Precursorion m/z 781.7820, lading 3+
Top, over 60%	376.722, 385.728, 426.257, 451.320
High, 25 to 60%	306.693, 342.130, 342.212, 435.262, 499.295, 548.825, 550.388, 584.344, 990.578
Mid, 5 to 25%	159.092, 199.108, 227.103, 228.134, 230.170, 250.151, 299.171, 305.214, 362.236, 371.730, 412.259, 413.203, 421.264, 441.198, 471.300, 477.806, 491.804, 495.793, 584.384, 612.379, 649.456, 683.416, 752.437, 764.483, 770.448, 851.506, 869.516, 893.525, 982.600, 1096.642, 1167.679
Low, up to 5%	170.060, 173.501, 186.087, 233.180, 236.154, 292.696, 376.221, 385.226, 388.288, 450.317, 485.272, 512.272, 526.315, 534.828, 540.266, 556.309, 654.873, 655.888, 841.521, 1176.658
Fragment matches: 451.320 is y1, 550.388 is y2, 649.456 is y3, 764.483 is y4, 893.525 is y5, 990.578 is y6, 495.793 is y6^2, 1176.658 is y7, 362.236 is b1, 499.295 is b2, 250.151 is b2^2, 612.379 is b3, 306.693 is b3^2, 683.416 is b4, 342.212 is b4^2, 770.448 is b5, 385.728 is b5^2, 869.516 is b6, 435.262 is b6^2, 982.600 is b7, 491.804 is b7^2, 1096.642 is b8, 548.825 is b8^2, 1167.679 is b9, 584.344 is b9^2, 752.437 is b5-18, 376.722 is b5-18^2, 851.506 is b6-18, 426.257 is b6-18^2, 471.300 is a2, 584.384 is a3, 841.521 is a6, 186.087 is internal NA, 199.108 is internal PE-28, 227.103 is internal PE, 228.134 is internal LN, 299.171 is internal LNA, 342.130 is internal PED, 441.198 is internal PEDV, 540.266 is internal PEDVV, 159.092 is imm. W, 305.214 is tag ion
Possible peptides:
  (tmtpro)-GHIASVLNAWPEDVVK(tmtpro) (confidence 99%)
PTMs: a TMTpro tag on the N-terminus and a TMTpro tag on K16 | Elemental formula: C95[13C]14H173N23[15N]4O29 | Error: -0.1 ppm | Share of listed intensity explained: 89% | Bond coverage: 15 of 15 | Neutral mass: 2342.324 Da

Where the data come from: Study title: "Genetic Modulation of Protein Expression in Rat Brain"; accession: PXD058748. The sample was obtained from Rattus norvegicus. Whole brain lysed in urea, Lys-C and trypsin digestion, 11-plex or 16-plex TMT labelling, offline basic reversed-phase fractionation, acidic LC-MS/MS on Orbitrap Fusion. Recorded for this sample: material: whole brain. The digesting enzyme was trypsin. Spectra from Orbitrap Fusion, fragmentation method HCD.